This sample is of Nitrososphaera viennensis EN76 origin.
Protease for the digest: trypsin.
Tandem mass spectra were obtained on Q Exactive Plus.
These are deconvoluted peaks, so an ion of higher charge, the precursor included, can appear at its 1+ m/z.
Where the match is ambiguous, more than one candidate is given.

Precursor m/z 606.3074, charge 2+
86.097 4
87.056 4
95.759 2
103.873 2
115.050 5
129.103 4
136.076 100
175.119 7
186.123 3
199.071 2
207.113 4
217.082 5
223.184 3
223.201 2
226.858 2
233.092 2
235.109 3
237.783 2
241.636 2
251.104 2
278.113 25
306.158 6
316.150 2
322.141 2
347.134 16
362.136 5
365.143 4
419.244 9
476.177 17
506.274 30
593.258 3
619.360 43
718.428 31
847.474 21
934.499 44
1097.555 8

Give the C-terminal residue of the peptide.
Arginine, written R.

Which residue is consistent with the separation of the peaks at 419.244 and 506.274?
Gap: 87.030 | Match: serine (S) | Residue mass: 87.032

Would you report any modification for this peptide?
Yes. Reportable: carbamylation on the N-terminus.

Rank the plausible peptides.
(carb)-AYSEVLSLMR (strong)

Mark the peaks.
imm. L/I = 86.10, a1 = 87.06, b1 = 115.05, imm. Y = 136.08, y1 = 175.12, internal SE-H2O = 199.07, internal SE = 217.08, internal YS-H2O = 233.09, internal YS = 251.10, b2 = 278.11, y2 = 306.16, internal SEV = 316.15, b3-H2O = 347.13, b3 = 365.14, y3 = 419.24, b4-H2O = 476.18, y4 = 506.27, b5 = 593.26, y5 = 619.36, y6 = 718.43, y7 = 847.47, y8 = 934.50, y9 = 1097.56

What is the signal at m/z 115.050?
Peak m/z 115.050 -> b1: the first residue (A), charge 1+.

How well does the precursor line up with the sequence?
Error in ppm: -1.1 (calculated m/z 606.3081).

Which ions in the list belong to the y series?
y1, y2, y3, y4, y5, y6, y7, y8 and y9.

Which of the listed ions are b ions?
b1, b2, b3 and b5.